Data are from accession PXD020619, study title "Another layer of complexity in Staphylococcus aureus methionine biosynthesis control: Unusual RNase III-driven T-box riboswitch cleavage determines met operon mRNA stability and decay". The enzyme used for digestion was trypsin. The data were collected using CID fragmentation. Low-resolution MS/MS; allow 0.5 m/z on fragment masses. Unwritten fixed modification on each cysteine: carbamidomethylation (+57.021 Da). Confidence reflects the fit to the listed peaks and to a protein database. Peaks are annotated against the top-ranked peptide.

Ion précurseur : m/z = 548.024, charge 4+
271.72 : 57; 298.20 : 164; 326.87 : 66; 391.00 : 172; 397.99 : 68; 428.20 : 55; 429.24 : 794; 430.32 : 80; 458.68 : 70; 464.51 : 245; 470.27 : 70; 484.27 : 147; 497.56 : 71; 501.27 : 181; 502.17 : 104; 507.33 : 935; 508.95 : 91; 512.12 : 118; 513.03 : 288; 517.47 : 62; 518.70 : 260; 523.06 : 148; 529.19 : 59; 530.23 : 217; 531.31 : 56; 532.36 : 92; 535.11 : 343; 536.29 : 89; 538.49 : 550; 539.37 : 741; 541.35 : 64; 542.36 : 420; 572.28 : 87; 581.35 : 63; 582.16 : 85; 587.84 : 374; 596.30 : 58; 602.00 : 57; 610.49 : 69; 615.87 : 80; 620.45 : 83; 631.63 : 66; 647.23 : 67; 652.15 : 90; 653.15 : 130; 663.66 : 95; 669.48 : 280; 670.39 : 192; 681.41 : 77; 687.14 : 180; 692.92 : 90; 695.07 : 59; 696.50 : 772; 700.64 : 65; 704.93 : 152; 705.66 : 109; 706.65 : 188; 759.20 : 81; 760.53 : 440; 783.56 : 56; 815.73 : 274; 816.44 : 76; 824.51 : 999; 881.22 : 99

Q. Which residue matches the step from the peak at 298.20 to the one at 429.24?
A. The two peaks differ by 131.04; this matches methionine (M), residue mass 131.04.

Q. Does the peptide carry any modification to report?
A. Modified: yes (a heavy SILAC label on R20).

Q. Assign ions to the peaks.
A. 298.20 y2+, 429.24 y3+, 542.36 y4+, 271.72 y4++, 692.92 y19+++, 428.20 b4+, 610.49 b12++, 696.50 b14++, 760.53 b15++, 507.33 b15+++, 824.51 b16++, 587.84 b17+++, 881.22 b17++ or y16++, 430.32 y3+ 13C

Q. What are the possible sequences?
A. ISNIHTSGHGSQGDQQLMLR[Label:13C(6)15N(4)] 99%

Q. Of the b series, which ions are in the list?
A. b4, b12, b14, b15, b16 and b17.

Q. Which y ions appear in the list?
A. y2, y3, y4 and y19.

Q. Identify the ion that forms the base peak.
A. That's b16++ at m/z 824.51, in other words the first 16 residues (ISNIHTSGHGSQGDQQ), charge 2+.